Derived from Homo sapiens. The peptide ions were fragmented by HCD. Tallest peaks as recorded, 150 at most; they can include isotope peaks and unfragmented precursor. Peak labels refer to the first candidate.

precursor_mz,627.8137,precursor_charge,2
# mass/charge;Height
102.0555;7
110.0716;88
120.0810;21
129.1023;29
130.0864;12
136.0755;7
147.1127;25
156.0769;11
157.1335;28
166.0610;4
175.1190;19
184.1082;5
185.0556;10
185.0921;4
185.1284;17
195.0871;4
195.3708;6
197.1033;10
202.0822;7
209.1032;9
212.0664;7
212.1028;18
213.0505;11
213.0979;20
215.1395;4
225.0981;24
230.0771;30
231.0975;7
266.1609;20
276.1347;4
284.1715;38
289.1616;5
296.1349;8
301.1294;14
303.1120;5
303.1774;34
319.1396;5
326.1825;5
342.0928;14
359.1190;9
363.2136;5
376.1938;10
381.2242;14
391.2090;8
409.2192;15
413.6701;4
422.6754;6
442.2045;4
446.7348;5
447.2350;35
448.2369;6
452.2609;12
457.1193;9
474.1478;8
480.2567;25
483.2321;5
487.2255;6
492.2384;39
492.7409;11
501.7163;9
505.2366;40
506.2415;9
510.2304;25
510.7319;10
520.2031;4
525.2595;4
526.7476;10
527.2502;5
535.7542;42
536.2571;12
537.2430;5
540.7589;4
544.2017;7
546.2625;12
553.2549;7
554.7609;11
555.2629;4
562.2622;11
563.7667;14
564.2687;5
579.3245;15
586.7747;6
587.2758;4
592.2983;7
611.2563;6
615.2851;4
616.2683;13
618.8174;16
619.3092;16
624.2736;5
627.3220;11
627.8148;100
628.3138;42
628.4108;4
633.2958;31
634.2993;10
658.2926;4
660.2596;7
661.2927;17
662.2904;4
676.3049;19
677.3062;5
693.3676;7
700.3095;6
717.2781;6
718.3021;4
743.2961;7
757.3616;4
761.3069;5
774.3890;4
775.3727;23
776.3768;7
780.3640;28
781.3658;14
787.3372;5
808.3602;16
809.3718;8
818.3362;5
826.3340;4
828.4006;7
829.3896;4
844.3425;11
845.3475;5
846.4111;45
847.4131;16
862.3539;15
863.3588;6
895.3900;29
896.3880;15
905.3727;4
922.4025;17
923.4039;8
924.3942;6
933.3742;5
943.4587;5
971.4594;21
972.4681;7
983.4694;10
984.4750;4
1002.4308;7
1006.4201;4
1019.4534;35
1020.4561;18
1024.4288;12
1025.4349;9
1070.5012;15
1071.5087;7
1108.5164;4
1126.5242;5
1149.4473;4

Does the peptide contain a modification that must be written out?
Yes. To be listed: deamidation on N8.

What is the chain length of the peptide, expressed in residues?
11 residues.

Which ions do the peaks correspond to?
147.1127,y1
284.1715,y2
447.2350,y3
562.2622,y4
676.3049,y5
775.3727,y6
846.4111,y7
983.4694,y8
492.2384,y8(2+)
1070.5012,y9
535.7542,y9(2+)
592.2983,y10(2+)
185.1284,b2
409.2192,b4
480.2567,b5
579.3245,b6
693.3676,b7
971.4594,b9
1108.5164,b10
554.7609,b10(2+)
129.1023,y1-18
130.0864,y1-17
266.1609,y2-18
829.3896,y7-17
526.7476,y9-18(2+)
391.2090,b4-18
157.1335,a2
381.2242,a4
452.2609,a5
943.4587,a9
627.8148,p(2+)
197.1033,int(SH-28)
202.0822,int(NN[Deamidated]-28)
209.1032,int(HA)
225.0981,int(SH)
230.0771,int(NN[Deamidated])
296.1349,int(SHA)
301.1294,int(YH)
110.0716,Imm-H
136.0755,Imm-Y
448.2369,y3 isotope
492.7409,y8(2+) isotope
527.2502,y9-18(2+) isotope
536.2571,y9(2+) isotope
555.2629,b10(2+) isotope
628.3138,p(2+) isotope
677.3062,y5 isotope
776.3768,y6 isotope
847.4131,y7 isotope
972.4681,b9 isotope
984.4750,y8 isotope
1071.5087,y9 isotope

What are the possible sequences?
#1 ALSHAVNN[Deamidated]YHK (confidence 99%)

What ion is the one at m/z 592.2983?
The ion y10(2+) accounts for m/z 592.2983: the last 10 residues (LSHAVNNYHK), charge 2+.

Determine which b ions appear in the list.
b2, b4, b5, b6, b7, b9 and b10.

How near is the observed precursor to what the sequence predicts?
Taking 627.8149 as the calculated m/z, the error equals -1.9 ppm.